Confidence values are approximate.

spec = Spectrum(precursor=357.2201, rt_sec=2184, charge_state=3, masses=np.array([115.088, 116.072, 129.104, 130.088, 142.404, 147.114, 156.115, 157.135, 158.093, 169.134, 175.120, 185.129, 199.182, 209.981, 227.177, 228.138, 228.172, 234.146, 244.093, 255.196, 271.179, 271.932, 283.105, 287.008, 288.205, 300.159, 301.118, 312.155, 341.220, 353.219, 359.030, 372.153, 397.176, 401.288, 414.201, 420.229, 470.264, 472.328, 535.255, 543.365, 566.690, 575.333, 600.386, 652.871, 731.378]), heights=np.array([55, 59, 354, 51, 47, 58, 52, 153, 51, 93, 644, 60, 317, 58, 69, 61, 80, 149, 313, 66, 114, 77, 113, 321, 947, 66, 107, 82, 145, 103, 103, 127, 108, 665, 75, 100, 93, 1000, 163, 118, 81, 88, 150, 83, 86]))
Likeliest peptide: IINEGAAILR (confident)
Modifications: none; Mass error: +8.7 ppm; Intensity explained: 67%; Residues the ladder does not order: none
Fragment assignments: {"157.135": "AI-CO internal", "158.093": "y1-NH3", "175.120": "y1", "185.129": "AI internal", "199.182": "a2", "227.177": "b2", "228.138": "IN internal", "244.093": "NE internal", "271.179": "y2-NH3", "283.105": "NEG-H2O internal", "288.205": "y2", "301.118": "NEG internal", "341.220": "b3", "372.153": "NEGA internal", "401.288": "y3", "414.201": "INEG internal", "470.264": "b4", "472.328": "y4", "543.365": "y5", "600.386": "y6"}

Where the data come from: Organism of origin: Homo sapiens. Protein digestion was performed with trypsin. The data were collected using HCD fragmentation.